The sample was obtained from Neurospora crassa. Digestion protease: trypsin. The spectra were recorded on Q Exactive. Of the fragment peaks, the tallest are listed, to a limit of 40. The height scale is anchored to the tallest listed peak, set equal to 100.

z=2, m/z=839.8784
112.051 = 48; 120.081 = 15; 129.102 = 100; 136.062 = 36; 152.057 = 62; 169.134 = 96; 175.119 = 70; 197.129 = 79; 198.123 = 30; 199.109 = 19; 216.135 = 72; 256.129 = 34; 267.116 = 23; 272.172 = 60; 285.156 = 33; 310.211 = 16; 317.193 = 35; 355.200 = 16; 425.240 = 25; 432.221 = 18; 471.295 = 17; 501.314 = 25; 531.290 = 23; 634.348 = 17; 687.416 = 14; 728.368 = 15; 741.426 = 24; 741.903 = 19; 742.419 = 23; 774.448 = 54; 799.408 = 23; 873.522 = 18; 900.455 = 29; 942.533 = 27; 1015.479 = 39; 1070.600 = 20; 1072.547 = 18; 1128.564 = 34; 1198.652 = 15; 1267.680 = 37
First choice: SKS[Phospho]QQS[Phospho]VSSVAIAAR
Posterior probability: 90%
Close rivals: S[Phospho]KSQQS[Phospho]VSSVAIAAR (prob. 5%)
Positional isomers that this scan does not fully resolve.
Chemical formula: C62H113N21O29P2 | Monoisotopic mass: 1677.7488 Da | Mass error: -3.9 ppm | Explained intensity: 31% | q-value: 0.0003 | Protein match: Multidrug resistance protein MDR (NCU07546, Q7RVS1) | Residues: 724-738 | Residues the ladder does not order: S1-K2, S3-S6, S9-V10, A11-I12
Ion assignments, taking the likeliest candidate: 175.119 [y1+], 317.193 [y3+], 501.314 [y5+], 687.416 [y7+], 774.448 [y8+], 873.522 [y9+], 216.135 [b2+], 942.533 [y10-H3PO4+], 1070.600 [y11-H3PO4+], 1198.652 [y12-H3PO4+], 198.123 [b2-H2O+], 199.109 [b2-NH3+], 285.156 [b3-H3PO4+]